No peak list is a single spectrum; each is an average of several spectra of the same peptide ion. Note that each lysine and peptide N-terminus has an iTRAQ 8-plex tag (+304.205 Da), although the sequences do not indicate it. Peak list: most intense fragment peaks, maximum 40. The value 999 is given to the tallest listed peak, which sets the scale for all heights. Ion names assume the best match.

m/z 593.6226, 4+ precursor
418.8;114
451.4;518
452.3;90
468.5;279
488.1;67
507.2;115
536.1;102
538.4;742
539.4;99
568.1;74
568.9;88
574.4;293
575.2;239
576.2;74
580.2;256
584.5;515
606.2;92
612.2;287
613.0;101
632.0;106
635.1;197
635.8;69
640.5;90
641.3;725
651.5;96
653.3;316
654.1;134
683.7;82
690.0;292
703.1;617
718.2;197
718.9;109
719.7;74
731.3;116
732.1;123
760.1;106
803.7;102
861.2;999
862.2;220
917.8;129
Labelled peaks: {"418.8": "b2++", "451.4": "y1", "452.3": "y1 isotope", "468.5": "b3++", "538.4": "y2", "539.4": "y2 isotope", "612.2": "y10++", "651.5": "y3", "653.3": "b7++", "703.1": "b8++", "718.9": "y12++", "803.7": "b11++", "861.2": "b12++", "917.8": "b13++ or b3-H2O"}
Assignment: KVVTIGVVGGSDLSK
How sure: 99%
Close rivals: none close
Modified residues: only the fixed ones; Theoretical neutral mass: 2370.4614 Da; Backbone bonds with an ion: 9 of 14; Protein match: Phosphomannomutase (PMM, O80840); Protein positions: 38-52

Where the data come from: The sample was taken from Arabidopsis thaliana. Ion dissociation was performed by CID. Fragments were measured at unit resolution, so match them within 0.5 m/z.